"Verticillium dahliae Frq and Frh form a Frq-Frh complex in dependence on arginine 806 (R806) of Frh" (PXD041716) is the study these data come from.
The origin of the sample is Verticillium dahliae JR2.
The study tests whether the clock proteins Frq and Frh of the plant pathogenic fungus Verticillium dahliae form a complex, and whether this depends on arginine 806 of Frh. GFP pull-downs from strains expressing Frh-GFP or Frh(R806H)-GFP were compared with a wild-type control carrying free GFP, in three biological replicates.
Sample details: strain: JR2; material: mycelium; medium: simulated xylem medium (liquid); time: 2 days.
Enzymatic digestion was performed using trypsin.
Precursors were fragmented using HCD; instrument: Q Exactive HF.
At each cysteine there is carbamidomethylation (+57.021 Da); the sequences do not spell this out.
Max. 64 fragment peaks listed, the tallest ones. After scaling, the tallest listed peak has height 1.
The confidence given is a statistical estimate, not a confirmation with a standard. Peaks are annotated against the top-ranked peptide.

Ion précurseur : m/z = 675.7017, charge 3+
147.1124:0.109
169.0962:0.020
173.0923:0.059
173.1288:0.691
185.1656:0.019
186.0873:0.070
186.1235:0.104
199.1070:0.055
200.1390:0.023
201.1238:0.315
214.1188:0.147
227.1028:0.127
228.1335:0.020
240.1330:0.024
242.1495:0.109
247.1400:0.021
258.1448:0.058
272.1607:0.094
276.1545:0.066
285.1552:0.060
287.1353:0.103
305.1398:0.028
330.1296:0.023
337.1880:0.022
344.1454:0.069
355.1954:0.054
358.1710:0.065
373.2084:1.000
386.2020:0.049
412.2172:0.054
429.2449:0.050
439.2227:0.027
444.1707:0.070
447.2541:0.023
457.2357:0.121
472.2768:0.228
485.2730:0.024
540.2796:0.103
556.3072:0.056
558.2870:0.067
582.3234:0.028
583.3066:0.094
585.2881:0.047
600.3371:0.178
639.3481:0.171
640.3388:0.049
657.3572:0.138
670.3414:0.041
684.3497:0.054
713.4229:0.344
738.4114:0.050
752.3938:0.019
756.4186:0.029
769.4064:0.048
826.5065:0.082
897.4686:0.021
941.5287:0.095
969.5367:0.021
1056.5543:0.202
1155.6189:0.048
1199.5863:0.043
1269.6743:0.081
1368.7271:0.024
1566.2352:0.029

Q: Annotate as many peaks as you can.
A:
- 147.11: y1
- 173.09: int(AT)
- 173.13: a2
- 186.09: int(GQ)
- 186.12: int(VN-CO)
- 199.11: int(PE-CO)
- 200.14: int(QV-CO)
- 201.12: b2
- 214.12: int(VN)
- 227.10: int(PE)
- 228.13: int(QV)
- 242.15: int(LQ)
- 258.14: y2-H2O
- 272.16: b3
- 276.15: y2
- 285.16: int(GQV)
- 287.14: int(TGQ)
- 330.13: int(VDD)
- 344.15: int(DDI)
- 355.20: b4-H2O
- 358.17: int(ATGQ)
- 373.21: b4
- 386.20: int(TGQV)
- 412.22: b5-H2O
- 444.17: int(NVDD)
- 472.28: y4
- 540.28: b6-H2O
- 558.29: b6
- 582.32: y5-H2O
- 583.31: y5-NH3
- 600.34: y5
- 639.35: b7-H2O
- 640.34: b7-NH3
- 657.36: b7
- 713.42: y6
- 738.41: b8-H2O
- 756.42: b8
- 826.51: y7
- 941.53: y8
- 969.54: b10
- 1056.55: y9
- 1155.62: y10
- 1199.59: b12
- 1269.67: y11
- 1368.73: y12

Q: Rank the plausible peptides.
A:
- SIATGQVVNVDDILQVPEK - confident, 99%

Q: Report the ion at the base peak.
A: The m/z 373.2084 peak is b4, meaning the first 4 residues (SIAT), charge 1+.